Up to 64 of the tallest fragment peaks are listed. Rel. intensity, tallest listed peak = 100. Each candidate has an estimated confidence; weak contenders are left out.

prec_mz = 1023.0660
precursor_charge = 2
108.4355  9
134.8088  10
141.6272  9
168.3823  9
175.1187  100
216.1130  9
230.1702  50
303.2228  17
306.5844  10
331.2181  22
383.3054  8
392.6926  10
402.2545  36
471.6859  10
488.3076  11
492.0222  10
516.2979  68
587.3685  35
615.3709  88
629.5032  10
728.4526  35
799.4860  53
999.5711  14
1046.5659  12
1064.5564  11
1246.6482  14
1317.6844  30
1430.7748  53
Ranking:
- (tmt)-TANVIAAEAVTC(cam)LVIDR, probability 99%
Modifications: a TMT 6/10/11-plex tag on the N-terminus and carbamidomethylation on C12
Elemental formula: C85[13C]4H154N23[15N]O28S
Monoisotopic mass: 2044.1190 Da
Precursor error: -0.7 ppm
Cleavages seen: 8 of 16
Species: Homo sapiens
Observed mass: 2044.117 Da
Order not fixed by the main ion series: A7-E8, A9-D16
Matched peaks:
175.1187  y1
230.1702  whole tag
303.2228  a1
331.2181  b1
402.2545  b2
488.3076  a3
516.2979  b3
587.3685  a4
615.3709  b4
728.4526  b5
799.4860  b6
999.5711  b8
1046.5659  y9
1246.6482  y11
1317.6844  y12

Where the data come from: The biological material was derived from Homo sapiens. Experimental condition: material: lysate mix of HEK293, K-562, HepG2 cells and placenta; method: kinobeads pull-down, TMT labelled. The proteins had been digested by trypsin.